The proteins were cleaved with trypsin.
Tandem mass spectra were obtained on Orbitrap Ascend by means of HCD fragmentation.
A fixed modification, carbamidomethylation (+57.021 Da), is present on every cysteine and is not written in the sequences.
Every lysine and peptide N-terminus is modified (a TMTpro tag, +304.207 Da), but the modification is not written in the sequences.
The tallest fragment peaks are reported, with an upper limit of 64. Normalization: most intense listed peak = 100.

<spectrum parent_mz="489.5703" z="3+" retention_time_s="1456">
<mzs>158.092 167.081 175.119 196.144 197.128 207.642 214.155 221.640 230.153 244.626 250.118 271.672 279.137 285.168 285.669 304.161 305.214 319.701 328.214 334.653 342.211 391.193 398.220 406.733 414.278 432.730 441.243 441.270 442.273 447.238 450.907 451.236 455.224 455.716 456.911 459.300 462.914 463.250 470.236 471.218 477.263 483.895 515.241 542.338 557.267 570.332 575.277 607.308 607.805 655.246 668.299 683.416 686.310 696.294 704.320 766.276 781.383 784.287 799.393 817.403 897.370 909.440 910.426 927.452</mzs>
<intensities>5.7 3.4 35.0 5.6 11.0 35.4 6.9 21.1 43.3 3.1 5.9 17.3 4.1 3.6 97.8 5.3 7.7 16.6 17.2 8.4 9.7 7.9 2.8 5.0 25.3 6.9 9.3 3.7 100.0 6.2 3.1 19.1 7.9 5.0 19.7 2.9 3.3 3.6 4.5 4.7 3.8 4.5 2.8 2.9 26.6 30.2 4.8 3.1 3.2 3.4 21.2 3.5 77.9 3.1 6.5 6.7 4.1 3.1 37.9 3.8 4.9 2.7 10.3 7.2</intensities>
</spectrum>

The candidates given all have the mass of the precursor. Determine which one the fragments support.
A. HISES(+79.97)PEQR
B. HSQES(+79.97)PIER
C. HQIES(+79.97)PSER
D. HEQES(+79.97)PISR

The answer is HQIES(+79.97)PSER, option C. How many b and y ions does each candidate match? 3 for A, 4 for B, 14 for C and 3 for D.

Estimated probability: 0.99
Assigned peaks: b1 at 442.273, b2^2 at 285.669, y6-98 at 686.310, y7-98 at 799.393, y1 at 175.119, b2 at 570.332, y5-98 at 557.267, a1 at 414.278, b1^2 at 221.640, parent-98^3 at 456.911, b3^2 at 342.211, b5-98^2 at 441.243, y3 at 391.193, whole tag at 305.214, y8-98 at 927.452, y6-18 at 766.276, y1-17 at 158.092, y2 at 304.161, b4^2 at 406.733, y7 at 897.370, y4-17 at 471.218, parent-17^3 at 483.895, y4-18 at 470.236, y5-98^2 at 279.137, b3 at 683.416, y5 at 655.246, y4^2 at 244.626, y6 at 784.287, a2 at 542.338, b4-17^2 at 398.220